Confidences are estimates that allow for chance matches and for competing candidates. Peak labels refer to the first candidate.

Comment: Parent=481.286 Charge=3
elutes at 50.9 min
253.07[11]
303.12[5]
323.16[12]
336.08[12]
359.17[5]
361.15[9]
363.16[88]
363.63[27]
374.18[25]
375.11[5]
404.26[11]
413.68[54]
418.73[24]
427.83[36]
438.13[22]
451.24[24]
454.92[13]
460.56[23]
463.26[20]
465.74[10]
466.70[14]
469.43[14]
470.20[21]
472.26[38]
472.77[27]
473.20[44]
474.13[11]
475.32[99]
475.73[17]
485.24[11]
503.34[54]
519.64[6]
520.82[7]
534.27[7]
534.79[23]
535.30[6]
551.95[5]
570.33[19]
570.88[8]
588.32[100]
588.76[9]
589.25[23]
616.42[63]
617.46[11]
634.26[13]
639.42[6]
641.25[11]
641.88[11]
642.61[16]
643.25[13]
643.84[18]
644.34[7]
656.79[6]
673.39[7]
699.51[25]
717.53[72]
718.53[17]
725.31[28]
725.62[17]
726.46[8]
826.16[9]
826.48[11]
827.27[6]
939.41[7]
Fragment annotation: {"y2": 303.12, "y3": 374.18, "y4": 473.20, "y5": 588.32, "y6": 725.31, "y6++": 363.16, "y7": 826.48, "y7++": 413.68, "y8": 939.41, "y8++": 470.20, "y9++": 519.64, "b1": 404.26, "b2": 503.34, "b3": 616.42, "b4": 717.53, "b5++": 427.83, "b7++": 534.79, "b9++": 634.26, "b5-H2O++": 418.73, "b6++ or b2-H2O": 485.24, "b8++ or y5-H2O": 570.33, "y3 iso1": 375.11, "y4 iso1": 474.13, "b3 iso1": 617.46, "b4 iso1": 718.53}
Likeliest peptide: [+304.2071]-VVLTHDVAQR, probability 99%
Modifications: a TMTpro tag on the N-terminus
Chemical formula: C57[13C]7H109N17[15N]2O18
Monoisotopic mass: 1440.8374 Da
Intensity explained: 55%
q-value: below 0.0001
Neutral mass: 1440.836 Da
Order not fixed by the main ion series: none

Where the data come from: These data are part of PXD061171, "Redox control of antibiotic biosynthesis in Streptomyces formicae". The analysed material came from Streptomyces formicae. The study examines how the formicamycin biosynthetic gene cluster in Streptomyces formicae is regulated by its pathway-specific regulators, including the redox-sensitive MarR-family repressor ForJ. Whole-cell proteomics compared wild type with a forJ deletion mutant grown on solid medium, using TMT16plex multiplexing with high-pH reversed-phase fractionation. Sample details: material: whole-cell biomass; medium: SFM agar; time: 5 days growth. The proteins were cleaved with trypsin. Which instrument and fragmentation? Orbitrap Eclipse and CID. The fragment scans are low resolution (about ±0.5 m/z).